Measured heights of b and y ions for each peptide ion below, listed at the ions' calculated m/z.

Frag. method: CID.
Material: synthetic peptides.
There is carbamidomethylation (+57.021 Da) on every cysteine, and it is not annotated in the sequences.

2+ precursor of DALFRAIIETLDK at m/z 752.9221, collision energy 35
262.140  9 "y2"
300.155  3 "b3"
375.224  7 "y3"
447.224  1 "b4"
450.769  1 "b8²⁺"
476.271  22 "y4"
515.290  1 "b9²⁺"
529.814  2 "y9²⁺"
565.814  2 "b10²⁺"
603.325  10 "b5"
605.314  12 "y5"
622.356  4 "b11²⁺"
659.890  7 "y11²⁺"
674.362  16 "b6"
679.869  3 "b12²⁺"
695.409  100 "y12²⁺"
718.398  19 "y6"
787.446  21 "b7"
831.482  6 "y7"
900.530  28 "b8"
902.519  9 "y8"
1029.573  44 "b9"
1058.620  2 "y9"
1130.620  16 "b10"
1205.689  2 "y10"
1243.704  27 "b11"
1358.731  35 "b12"

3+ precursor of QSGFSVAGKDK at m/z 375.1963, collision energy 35
259.650  36 "y5²⁺"
309.184  14 "y6²⁺"
352.701  100 "y7²⁺"
426.235  14 "y8²⁺"
447.256  14 "y4"
454.745  100 "y9²⁺"
489.238  29 "b10²⁺"
498.261  7 "y10²⁺"
518.293  29 "y5"

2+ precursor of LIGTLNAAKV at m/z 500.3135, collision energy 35
227.175  18 "b2"
246.181  5 "y2"
284.197  3 "b3"
308.195  1 "y6²⁺"
317.218  4 "y3"
358.719  2 "y7²⁺"
385.245  7 "b4"
387.229  4 "y8²⁺"
388.255  3 "y4"
441.774  13 "b9²⁺"
443.771  5 "y9²⁺"
612.372  7 "b6"
615.382  9 "y6"
683.409  6 "b7"
716.430  4 "y7"
754.446  12 "b8"
773.452  100 "y8"
882.541  5 "b9"
886.536  3 "y9"